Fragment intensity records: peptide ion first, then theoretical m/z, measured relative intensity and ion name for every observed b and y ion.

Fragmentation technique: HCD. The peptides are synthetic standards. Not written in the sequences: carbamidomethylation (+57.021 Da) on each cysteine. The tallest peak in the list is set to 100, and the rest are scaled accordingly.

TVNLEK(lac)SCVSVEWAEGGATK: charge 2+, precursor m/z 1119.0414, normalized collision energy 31
[147.113, 100.0] y1
[201.123, 33.0] b2
[248.160, 4.6] y2
[315.166, 97.6] b3
[319.198, 4.9] y3
[376.219, 11.6] y4
[428.250, 36.7] b4
[433.241, 56.6] y5
[524.259, 20.8] y10 2+
[557.293, 32.9] b5
[562.283, 78.4] y6
[633.320, 51.3] y7
[740.840, 1.5] y14 2+
[757.409, 28.0] b6
[819.400, 32.4] y8
[844.441, 17.0] b7
[931.435, 6.8] b16 2+
[948.442, 67.3] y9
[1004.472, 18.5] b8
[1134.543, 79.0] y11
[1233.611, 25.7] y12
[1418.683, 3.8] b12

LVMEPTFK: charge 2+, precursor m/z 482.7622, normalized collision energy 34
[147.113, 23.8] y1
[213.160, 24.5] b2
[294.181, 29.9] y2
[395.229, 8.6] y3
[492.282, 100.0] y4
[621.324, 9.0] y5
[752.365, 68.8] y6
[818.412, 3.3] b7
[851.433, 14.8] y7

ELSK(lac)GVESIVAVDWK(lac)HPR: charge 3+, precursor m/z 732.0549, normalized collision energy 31
[175.119, 65.2] y1
[243.134, 74.5] b2
[272.172, 89.1] y2
[330.166, 30.0] b3
[343.690, 16.0] b6 2+
[398.217, 41.4] y5 2+
[409.231, 99.4] y3
[505.264, 17.6] y7 2+
[508.269, 26.7] b9 2+
[540.783, 23.2] y8 2+
[557.803, 23.7] b10 2+
[587.304, 4.5] b5
[593.322, 20.2] b11 2+
[646.859, 1.9] y10 2+
[690.375, 4.0] y11 2+
[700.369, 38.8] b13 2+
[754.896, 12.1] y12 2+
[795.426, 50.5] y5
[804.431, 5.3] y13 2+
[832.941, 19.6] y14 2+
[902.447, 16.3] b8
[910.453, 100.0] y6
[1009.521, 56.2] y7
[1015.531, 11.6] b9
[1080.558, 57.9] y8
[1179.627, 89.8] y9

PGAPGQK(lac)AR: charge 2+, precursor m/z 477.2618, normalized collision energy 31
[155.081, 34.0] b2
[175.119, 17.8] y1
[226.119, 11.9] b3
[316.180, 0.2] y5 2+
[323.171, 2.2] b4
[354.687, 0.1] b7 2+
[380.193, 2.9] b5
[390.206, 1.5] b8 2+
[400.225, 100.0] y7 2+
[428.735, 26.1] y8 2+
[446.272, 13.6] y3
[508.251, 1.9] b6
[574.331, 16.2] y4
[631.352, 0.1] y5
[799.442, 23.3] y7
[856.464, 44.0] y8

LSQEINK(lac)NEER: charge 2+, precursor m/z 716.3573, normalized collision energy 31
[175.119, 25.9] y1
[201.123, 15.5] b2
[304.162, 25.5] y2
[329.182, 9.0] b3
[374.185, 1.6] y5 2+
[431.207, 6.2] y6 2+
[433.204, 13.0] y3
[458.225, 32.3] b4
[487.749, 2.7] y7 2+
[500.259, 0.1] b8 2+
[547.247, 44.3] y4
[552.270, 0.5] y8 2+
[571.309, 4.2] b5
[616.299, 4.1] y9 2+
[659.815, 2.2] y10 2+
[685.352, 2.4] b6
[747.363, 29.5] y5
[861.406, 100.0] y6
[885.468, 2.9] b7
[974.490, 57.7] y7
[1103.533, 54.0] y8
[1128.553, 0.3] b9
[1231.591, 12.1] y9
[1318.623, 11.7] y10

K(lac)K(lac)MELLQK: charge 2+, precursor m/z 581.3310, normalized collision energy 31
[147.113, 91.5] y1
[275.171, 28.0] y2
[331.165, 2.5] b4 2+
[388.255, 26.5] y3
[401.239, 45.0] b2
[481.273, 4.5] y7 2+
[501.340, 18.8] y4
[508.278, 1.9] b7 2+
[532.280, 8.6] b3
[630.382, 15.7] y5
[661.323, 21.9] b4
[761.423, 100.0] y6
[774.407, 26.5] b5
[887.491, 7.6] b6
[961.539, 37.0] y7
[1015.549, 1.3] b7

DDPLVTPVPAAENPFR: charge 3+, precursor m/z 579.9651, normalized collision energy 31
[175.119, 43.7] y1
[210.124, 0.7] y3 2+
[231.061, 10.3] b2
[267.145, 4.0] y4 2+
[328.114, 15.0] b3
[419.240, 17.1] y3
[441.198, 11.9] b4
[451.230, 24.7] y8 2+
[500.764, 1.7] y9 2+
[533.283, 14.8] y4
[540.266, 7.9] b5
[549.291, 3.9] y10 2+
[641.314, 11.2] b6
[662.326, 7.9] y5
[733.363, 52.2] y6
[804.400, 10.3] y7
[901.453, 100.0] y8
[934.488, 1.8] b9
[1005.525, 1.5] b10
[1076.562, 2.6] b11
[1097.574, 12.5] y10

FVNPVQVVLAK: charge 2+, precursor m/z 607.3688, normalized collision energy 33
[147.113, 30.2] y1
[218.150, 12.0] y2
[247.144, 72.0] b2
[331.234, 14.8] y3
[361.187, 18.8] b3
[427.279, 34.1] y8 2+
[430.302, 33.3] y4
[484.300, 14.0] y9 2+
[529.371, 20.1] y5
[657.429, 43.0] y6
[756.498, 22.7] y7
[853.551, 100.0] y8
[883.504, 31.3] b8
[967.594, 56.3] y9

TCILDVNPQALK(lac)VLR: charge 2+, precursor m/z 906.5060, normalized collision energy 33
[175.119, 14.1] y1
[288.203, 6.2] y2
[387.271, 5.9] y3
[498.814, 2.7] y8 2+
[587.388, 6.9] y4
[700.472, 6.1] y5
[771.509, 7.5] y6
[899.567, 5.1] y7
[996.620, 100.0] y8
[1110.663, 71.6] y9
[1209.731, 30.6] y10
[1324.758, 42.6] y11
[1437.842, 32.4] y12
[1550.927, 10.1] y13

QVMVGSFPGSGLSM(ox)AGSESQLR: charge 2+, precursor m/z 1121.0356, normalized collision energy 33
[175.119, 71.5] y1
[228.134, 62.1] b2
[288.203, 5.3] y2
[359.175, 18.5] b3
[503.294, 48.1] y4
[632.336, 100.0] y5
[1081.494, 10.2] y10
[1639.774, 48.4] y16

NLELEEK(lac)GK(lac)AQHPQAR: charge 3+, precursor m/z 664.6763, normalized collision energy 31
[175.119, 32.6] y1
[228.134, 76.3] b2
[246.156, 9.2] y2
[357.177, 47.6] b3
[374.215, 5.4] y3
[404.215, 10.3] y7 2+
[470.261, 3.2] b4
[471.267, 100.0] y4
[504.273, 5.0] y8 2+
[532.783, 29.1] y9 2+
[599.304, 4.7] b5
[608.326, 30.5] y5
[632.841, 30.6] y10 2+
[697.363, 22.2] y11 2+
[736.385, 16.8] y6
[761.381, 1.8] b12 2+
[761.884, 37.7] y12 2+
[807.422, 20.2] y7
[809.907, 2.6] b13 2+
[818.426, 41.9] y13 2+
[873.936, 14.3] b14 2+
[882.947, 46.5] y14 2+
[909.455, 0.3] b15 2+
[939.489, 1.4] y15 2+
[1007.538, 4.0] y8
[1064.560, 16.8] y9
[1264.676, 1.5] y10
[1393.718, 2.3] y11

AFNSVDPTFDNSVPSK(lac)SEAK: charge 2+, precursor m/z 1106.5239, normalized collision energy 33
[147.113, 2.9] y1
[218.150, 5.0] y2
[219.113, 10.8] b2
[333.156, 9.1] b3
[347.193, 2.8] y3
[420.188, 7.4] b4
[434.225, 11.7] y4
[519.256, 1.6] b5
[634.283, 2.6] b6
[634.341, 4.2] y5
[721.373, 3.7] y6
[789.886, 2.6] y14 2+
[818.425, 100.0] y7
[917.494, 8.3] y8
[1004.526, 6.1] y9
[1094.479, 12.1] b10
[1118.569, 8.3] y10
[1233.596, 9.2] y11
[1380.664, 4.9] y12
[1481.712, 3.3] y13
[1578.765, 22.4] y14
[1693.792, 7.3] y15

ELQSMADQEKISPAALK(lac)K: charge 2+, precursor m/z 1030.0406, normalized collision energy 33
[147.113, 12.0] y1
[243.134, 10.0] b2
[347.229, 100.0] y2
[371.193, 13.4] b3
[458.225, 7.5] b4
[460.313, 39.2] y3
[531.350, 29.7] y4
[602.387, 6.3] y5
[699.440, 96.6] y6
[786.472, 83.2] y7

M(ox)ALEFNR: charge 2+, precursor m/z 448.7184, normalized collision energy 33
[175.119, 38.4] y1
[219.080, 33.1] b2
[289.162, 12.8] y2
[332.164, 16.4] b3
[339.682, 1.1] y5 2+
[436.230, 65.0] y3
[461.206, 1.2] b4
[565.273, 100.0] y4
[678.357, 91.8] y5
[749.394, 38.8] y6